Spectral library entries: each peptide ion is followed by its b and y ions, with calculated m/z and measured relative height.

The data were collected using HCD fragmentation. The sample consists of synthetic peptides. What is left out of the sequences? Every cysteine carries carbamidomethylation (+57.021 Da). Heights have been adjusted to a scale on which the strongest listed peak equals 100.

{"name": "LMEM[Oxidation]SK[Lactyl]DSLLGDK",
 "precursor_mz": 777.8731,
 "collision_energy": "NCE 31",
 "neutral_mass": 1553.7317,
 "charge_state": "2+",
 "MZ": [147.113, 245.132, 262.140, 319.161, 374.174, 432.245, 474.256, 517.772, 521.210, 545.329, 562.254, 591.290, 608.242, 618.796, 632.361, 647.307, 655.811, 721.331, 747.388, 808.358, 923.385, 947.504, 1010.417, 1034.536, 1123.501, 1181.572, 1236.585, 1293.606, 1310.614, 1408.633, 1441.655],
 "rel": [47, 55, 20, 100, 38, 54, 3, 8, 11, 12, 1, 19, 2, 1, 45, 4, 4, 14, 61, 2, 1, 32, 1, 65, 3, 28, 2, 3, 26, 1, 1],
 "assignment": ["y1+", "b2+", "y2+", "y3+", "b3+", "y4+", "y8++", "y9++", "b4+", "y5+", "b9++", "y10++", "b5+", "b10++", "y6+", "b11++", "y11++", "y12++", "y7+", "b6+", "b7+", "y8+", "b8+", "y9+", "b9+", "y10+", "b10+", "b11+", "y11+", "b12+", "y12+"]}

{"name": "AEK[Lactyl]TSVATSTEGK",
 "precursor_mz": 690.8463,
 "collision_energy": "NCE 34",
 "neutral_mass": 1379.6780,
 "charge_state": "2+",
 "MZ": [147.113, 201.087, 204.134, 401.203, 434.225, 521.257, 622.304, 655.328, 693.341, 792.410, 879.442, 980.490, 1177.558, 1180.606, 1234.580],
 "rel": [47, 10, 100, 24, 8, 10, 14, 16, 29, 31, 22, 27, 61, 11, 17],
 "assignment": ["y1+", "b2+", "y2+", "b3+", "y4+", "y5+", "y6+", "y12++", "y7+", "y8+", "y9+", "y10+", "b11+", "y11+", "b12+"]}

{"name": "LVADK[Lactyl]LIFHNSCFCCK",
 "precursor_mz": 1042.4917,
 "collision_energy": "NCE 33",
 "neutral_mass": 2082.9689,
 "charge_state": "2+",
 "MZ": [147.113, 213.160, 284.197, 399.224, 599.340, 712.424, 825.508],
 "rel": [26, 100, 22, 35, 83, 59, 24],
 "assignment": ["y1+", "b2+", "b3+", "b4+", "b5+", "b6+", "b7+"]}

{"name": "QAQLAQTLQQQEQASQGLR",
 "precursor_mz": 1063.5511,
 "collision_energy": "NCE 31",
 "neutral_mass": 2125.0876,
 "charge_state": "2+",
 "MZ": [175.119, 200.103, 288.203, 328.162, 345.224, 441.246, 473.283, 560.315, 640.341, 741.389, 759.411, 843.432, 854.473, 888.453, 899.974, 982.532, 999.522, 1016.512, 1110.590, 1144.571, 1272.629, 1367.691, 1385.713, 1486.761, 1614.819, 1798.941],
 "rel": [100, 17, 2, 58, 29, 23, 26, 44, 8, 9, 39, 5, 7, 20, 17, 14, 8, 84, 4, 30, 50, 2, 31, 75, 36, 13],
 "assignment": ["y1+", "b2+", "y2+", "b3+", "y3+", "b4+", "y4+", "y5+", "b6+", "b7+", "y7+", "y15++", "b8+", "y8+", "y16++", "b9+", "y18++", "y9+", "b10+", "y10+", "y11+", "b12+", "y12+", "y13+", "y14+", "y16+"]}

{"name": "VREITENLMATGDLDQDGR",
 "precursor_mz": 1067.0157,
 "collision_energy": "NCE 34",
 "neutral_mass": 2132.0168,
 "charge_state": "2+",
 "MZ": [175.119, 232.140, 256.177, 347.167, 385.219, 475.226, 498.303, 590.253, 599.351, 703.322, 703.337, 728.394, 818.364, 818.368, 842.437, 875.385, 955.521, 976.433, 1047.470, 1086.561, 1157.598, 1178.511, 1258.646, 1291.595, 1315.667, 1405.638, 1430.694, 1534.680, 1635.728, 1658.805, 1748.812, 1877.854, 1901.891, 1958.912],
 "rel": [15, 100, 5, 5, 8, 63, 3, 5, 2, 67, 67, 13, 4, 4, 5, 7, 7, 13, 13, 12, 9, 15, 4, 6, 3, 13, 47, 4, 7, 33, 3, 5, 24, 3],
 "assignment": ["y1+", "y2+", "b2+", "y3+", "b3+", "y4+", "b4+", "y5+", "b5+", "y13++", "y6+", "b6+", "y7+", "y15++", "b7+", "y8+", "b8+", "y9+", "y10+", "b9+", "b10+", "y11+", "b11+", "y12+", "b12+", "y13+", "b13+", "y14+", "y15+", "b15+", "y16+", "y17+", "b17+", "b18+"]}

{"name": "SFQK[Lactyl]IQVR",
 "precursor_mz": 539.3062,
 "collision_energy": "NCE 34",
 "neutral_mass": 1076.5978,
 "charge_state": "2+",
 "MZ": [175.119, 235.108, 258.169, 274.187, 358.227, 363.166, 402.246, 422.256, 495.790, 515.330, 563.282, 715.446, 843.505],
 "rel": [31, 20, 1, 16, 1, 6, 40, 4, 1, 67, 10, 84, 100],
 "assignment": ["y1+", "b2+", "y4++", "y2+", "y5++", "b3+", "y3+", "y6++", "y7++", "y4+", "b4+", "y5+", "y6+"]}

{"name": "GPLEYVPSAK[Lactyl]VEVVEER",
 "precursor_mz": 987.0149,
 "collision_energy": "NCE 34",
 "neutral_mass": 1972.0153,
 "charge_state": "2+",
 "MZ": [155.081, 175.119, 268.166, 304.162, 397.208, 433.204, 532.273, 560.271, 631.341, 657.849, 659.340, 760.384, 859.452, 1059.568, 1130.605, 1217.637, 1314.690, 1413.758, 1576.822, 1705.864],
 "rel": [8, 13, 8, 4, 7, 3, 6, 4, 7, 3, 3, 3, 2, 3, 3, 4, 100, 12, 9, 2],
 "assignment": ["b2+", "y1+", "b3+", "y2+", "b4+", "y3+", "y4+", "b5+", "y5+", "y11++", "b6+", "y6+", "y7+", "y8+", "y9+", "y10+", "y11+", "y12+", "y13+", "y14+"]}